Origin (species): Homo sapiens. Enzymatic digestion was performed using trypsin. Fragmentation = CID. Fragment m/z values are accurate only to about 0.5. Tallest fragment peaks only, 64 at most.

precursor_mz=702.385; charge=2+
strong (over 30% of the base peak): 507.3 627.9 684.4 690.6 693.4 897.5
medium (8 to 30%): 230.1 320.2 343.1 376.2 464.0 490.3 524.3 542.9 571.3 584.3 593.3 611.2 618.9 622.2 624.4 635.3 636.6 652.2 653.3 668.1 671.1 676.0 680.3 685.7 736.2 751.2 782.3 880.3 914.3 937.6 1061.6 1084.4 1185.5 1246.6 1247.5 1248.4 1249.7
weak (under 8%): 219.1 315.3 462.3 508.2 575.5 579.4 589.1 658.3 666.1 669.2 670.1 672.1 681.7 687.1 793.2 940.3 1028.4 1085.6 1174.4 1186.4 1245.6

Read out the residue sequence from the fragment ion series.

Precursor neutral mass is 1402.755 Da (m/z 702.385, charge state 2+).

Start at 19.018 (water plus a proton) and follow the y series from the C-terminus:
y1 376.2: +357.2 = K(+229.16)
y2 507.3: +131.1 = M
y3 622.2: +114.9 = D
y4 751.2: +129.0 = E
y5 914.3: +163.1 = Y
y6 1061.6: +147.3 = F
Remainder from the last y ion to MH+: 342.2 = L/I with the terminal +229.16

Reading from the N-terminal end, the b series starts at a proton (1.007):
b1 343.1: +342.1 = L/I with the terminal +229.16
b2 490.3: +147.2 = F
b4 782.3: +292.0 = a gap, perhaps E + Y
b5 897.5: +115.2 = D
b6 1028.4: +130.9 = M
End of the b ladder to MH+ - H2O: 357.4 = K(+229.16)

Match = [TMT6plex]-LFYEDMK[TMT6plex], mass (calc.) = 1402.757 Da. Note that the steps do not separate L from I.

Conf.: 99%
Peaks accounted for:
- a_1+, 315.3
- b_1+, 343.1
- y_1+, 376.2
- a_2+, 462.3
- b_2+, 490.3
- y_2+, 507.3
- y_2+ M+1, 508.2
- y_3+, 622.2
- b_3-H2O+, 635.3
- prec-H2O++, 693.4
- y_4+, 751.2
- b_4+, 782.3
- b_5+, 897.5
- y_5+, 914.3
- b_6+, 1028.4
- y_6+, 1061.6